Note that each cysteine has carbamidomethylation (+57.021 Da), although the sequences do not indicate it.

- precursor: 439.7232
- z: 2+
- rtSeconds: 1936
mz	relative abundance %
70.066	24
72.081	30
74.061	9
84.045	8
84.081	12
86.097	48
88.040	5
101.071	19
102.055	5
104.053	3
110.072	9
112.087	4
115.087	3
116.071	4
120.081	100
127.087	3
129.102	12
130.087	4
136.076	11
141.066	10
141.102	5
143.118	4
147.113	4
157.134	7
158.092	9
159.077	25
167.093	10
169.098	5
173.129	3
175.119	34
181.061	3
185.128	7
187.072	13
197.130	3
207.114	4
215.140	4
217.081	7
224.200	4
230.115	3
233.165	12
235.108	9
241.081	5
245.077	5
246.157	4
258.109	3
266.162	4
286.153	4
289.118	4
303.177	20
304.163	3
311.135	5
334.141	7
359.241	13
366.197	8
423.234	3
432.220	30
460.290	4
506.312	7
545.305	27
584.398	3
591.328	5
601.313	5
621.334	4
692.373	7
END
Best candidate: DAFLEGAR, 0.99
PTMs: none
Formula: C38H59N11O13
Monoisotopic mass: 877.4294 Da
Explained intensity: 52%
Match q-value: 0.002
Source protein: Aminopeptidase N (pepN, A0ABY6I5E3)
Taxon: Streptomyces peucetius
Annotated peaks:
m/z 120.081: immonium F
m/z 86.097: immonium L/I
m/z 175.119: y1
m/z 432.220: y4
m/z 545.305: y5
m/z 159.077: a2
m/z 303.177: y3
m/z 187.072: b2
m/z 158.092: y1-NH3
m/z 84.045: immonium E-H2O
m/z 692.373: y6
m/z 334.141: b3
m/z 102.055: immonium E
m/z 88.040: a1
m/z 112.087: immonium R-NH3
m/z 246.157: y2
m/z 286.153: y3-NH3
m/z 258.109: internal-EGA

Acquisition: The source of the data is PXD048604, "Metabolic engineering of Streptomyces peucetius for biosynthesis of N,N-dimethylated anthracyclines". Sample source (organism): Streptomyces peucetius subsp. caesius. Peptides were generated by digestion with trypsin. Fragment spectra were generated by HCD and measured on Q Exactive HF.